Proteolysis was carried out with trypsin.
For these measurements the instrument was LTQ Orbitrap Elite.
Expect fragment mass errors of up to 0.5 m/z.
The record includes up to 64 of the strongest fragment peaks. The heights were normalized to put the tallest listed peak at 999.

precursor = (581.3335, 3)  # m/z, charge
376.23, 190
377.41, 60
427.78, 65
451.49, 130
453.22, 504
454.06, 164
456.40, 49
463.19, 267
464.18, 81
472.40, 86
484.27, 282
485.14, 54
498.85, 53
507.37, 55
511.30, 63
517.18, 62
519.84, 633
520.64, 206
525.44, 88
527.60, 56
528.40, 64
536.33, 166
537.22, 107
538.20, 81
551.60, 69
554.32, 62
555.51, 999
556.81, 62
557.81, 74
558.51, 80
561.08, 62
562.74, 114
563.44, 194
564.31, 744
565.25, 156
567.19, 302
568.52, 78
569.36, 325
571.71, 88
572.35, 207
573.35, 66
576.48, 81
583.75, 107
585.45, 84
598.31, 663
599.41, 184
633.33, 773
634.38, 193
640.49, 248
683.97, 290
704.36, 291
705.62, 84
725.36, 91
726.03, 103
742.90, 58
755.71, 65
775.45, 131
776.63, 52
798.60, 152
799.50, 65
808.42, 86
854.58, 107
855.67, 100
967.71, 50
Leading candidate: ASNQAILGVLAAGLSTGAK (99%)
Chemical formula: C75H132N22O25
Explained intensity: 47%
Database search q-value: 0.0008
Precursor neutral mass: 1740.979 Da
Order not fixed by the main ion series: A1-V9, T16-A18
Peak assignments:
* 376.23 = y(4)
* 463.19 = y(5)
* 633.33 = y(7)
* 704.36 = y(8)
* 775.45 = y(9)
* 854.58 = b(9)
* 427.78 = b(9)++
* 484.27 = b(10)++
* 519.84 = b(11)++
* 555.51 = b(12)++
* 583.75 = b(13)++
* 640.49 = b(14)++
* 683.97 = b(15)++
* 798.60 = b(18)++
* 567.19 = b(6)-H2O
* 725.36 = b(16)-H2O++
* 377.41 = y(4) isotope
* 464.18 = y(5) isotope
* 634.38 = y(7) isotope
* 776.63 = y(9) isotope